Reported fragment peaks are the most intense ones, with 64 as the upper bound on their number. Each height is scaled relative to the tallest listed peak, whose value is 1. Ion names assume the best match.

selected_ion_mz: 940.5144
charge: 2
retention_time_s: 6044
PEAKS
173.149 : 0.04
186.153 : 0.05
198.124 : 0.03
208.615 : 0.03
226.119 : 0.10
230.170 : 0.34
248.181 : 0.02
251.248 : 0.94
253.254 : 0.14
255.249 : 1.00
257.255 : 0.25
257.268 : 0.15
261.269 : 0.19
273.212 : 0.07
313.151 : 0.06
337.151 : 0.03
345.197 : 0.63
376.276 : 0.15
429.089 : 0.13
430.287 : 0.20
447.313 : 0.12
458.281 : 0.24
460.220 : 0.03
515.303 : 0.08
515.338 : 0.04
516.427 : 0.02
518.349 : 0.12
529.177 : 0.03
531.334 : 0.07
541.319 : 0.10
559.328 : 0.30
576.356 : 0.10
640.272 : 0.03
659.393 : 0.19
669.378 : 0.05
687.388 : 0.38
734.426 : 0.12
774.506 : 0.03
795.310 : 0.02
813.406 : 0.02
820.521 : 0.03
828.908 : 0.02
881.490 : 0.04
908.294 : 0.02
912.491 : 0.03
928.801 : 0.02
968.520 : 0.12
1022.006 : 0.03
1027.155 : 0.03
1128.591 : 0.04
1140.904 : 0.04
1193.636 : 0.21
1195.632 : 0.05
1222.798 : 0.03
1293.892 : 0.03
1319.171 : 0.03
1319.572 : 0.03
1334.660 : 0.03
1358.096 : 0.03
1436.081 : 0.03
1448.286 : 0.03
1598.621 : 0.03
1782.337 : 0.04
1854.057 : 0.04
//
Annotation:
- 376.276: y1+ +K(tmt)
- 447.313: y2+ +A
- 518.349: y3+ +A
- 734.426: y5+ +SE
- 881.490: y6+ +F
- 968.520: y7+ +S
- 1193.636: y9+ +PQ
- 345.197: b1+ +(tmt)-D
- 458.281: b2+ +I
- 559.328: b3+ +T
- 687.388: b4+ +Q
- 912.491: b6+ +PQ
- 541.319: b3-H2O+
- 669.378: b4-H2O+
- 1128.591: b8-H2O+
- 430.287: a2+
- 531.334: a3+
- 659.393: a4+
- 313.151: internal PQS
- 460.220: internal PQSF
- 230.170: cleaved tag
Rank 1: (tmt)-DITQPQSFSEAAK(tmt) (confident, 99%)
Formula: C77[13C]8H136N18[15N]2O27
Mass error: +2.6 ppm
Explained intensity: 46%
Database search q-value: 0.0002
Protein: Glutathione S-transferase kappa (A0A3Q2C6M4)
Measured neutral mass: 1879.014 Da
Stretches of unproven order: P5-Q6, S9-E10

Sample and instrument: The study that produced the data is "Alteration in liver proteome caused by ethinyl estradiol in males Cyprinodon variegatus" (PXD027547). organism=Cyprinodon variegatus. Sample conditions: run type: fraction series; material: liver; sex: male; TMT mix: 5 ethinyl estradiol 100 ng/L pools and 5 solvent control (DMSO) pools; time: 7 days exposure. The protease used was trypsin. Instrument used: LTQ Orbitrap Elite.